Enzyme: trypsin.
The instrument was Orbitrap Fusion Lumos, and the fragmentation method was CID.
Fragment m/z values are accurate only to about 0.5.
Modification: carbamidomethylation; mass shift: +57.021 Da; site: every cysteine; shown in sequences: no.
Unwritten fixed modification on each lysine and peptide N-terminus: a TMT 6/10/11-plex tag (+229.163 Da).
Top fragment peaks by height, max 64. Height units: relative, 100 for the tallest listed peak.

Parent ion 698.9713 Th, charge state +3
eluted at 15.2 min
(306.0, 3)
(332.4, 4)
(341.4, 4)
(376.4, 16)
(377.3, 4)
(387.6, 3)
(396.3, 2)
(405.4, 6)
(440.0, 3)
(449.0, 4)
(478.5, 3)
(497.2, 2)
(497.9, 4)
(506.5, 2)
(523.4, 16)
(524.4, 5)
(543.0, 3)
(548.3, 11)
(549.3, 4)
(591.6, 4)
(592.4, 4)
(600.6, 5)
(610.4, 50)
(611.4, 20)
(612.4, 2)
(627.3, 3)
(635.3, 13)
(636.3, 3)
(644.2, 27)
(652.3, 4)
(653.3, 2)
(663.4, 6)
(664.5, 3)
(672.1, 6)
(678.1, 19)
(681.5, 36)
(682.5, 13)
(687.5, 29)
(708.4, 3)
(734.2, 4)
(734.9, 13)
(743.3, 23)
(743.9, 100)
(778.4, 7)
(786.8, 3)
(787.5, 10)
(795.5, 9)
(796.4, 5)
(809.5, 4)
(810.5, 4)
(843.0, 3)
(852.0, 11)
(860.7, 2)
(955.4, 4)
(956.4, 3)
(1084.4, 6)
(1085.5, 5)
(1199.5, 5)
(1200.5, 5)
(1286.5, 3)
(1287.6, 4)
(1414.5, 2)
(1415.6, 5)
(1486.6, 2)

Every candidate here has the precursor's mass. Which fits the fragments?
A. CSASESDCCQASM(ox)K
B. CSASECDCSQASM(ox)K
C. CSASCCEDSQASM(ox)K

CSASCCEDSQASM(ox)K, candidate C. Ion types: b and y; matched: 12 for A, 14 for B and 18 for C.

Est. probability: 99%
Fragment matches: y4^2 at 341.4; y1 at 376.4; y1 13C at 377.3; y5^2 at 405.4; y2 at 523.4; y2 13C at 524.4; b3 at 548.3; b3 13C at 549.3; y3-H2O at 592.4; y3 at 610.4; y3 13C at 611.4; b4 at 635.3; b4 13C at 636.3; b9^2 at 644.2; y4-H2O at 663.4; y4 at 681.5; y4 13C at 682.5; b11^2 at 743.3; b5 at 795.5; b5 13C at 796.4; y5 at 809.5; b6 at 955.4; b6 13C at 956.4; b7 at 1084.4; b7 13C at 1085.5; b8 at 1199.5; b9 at 1286.5; b10 at 1414.5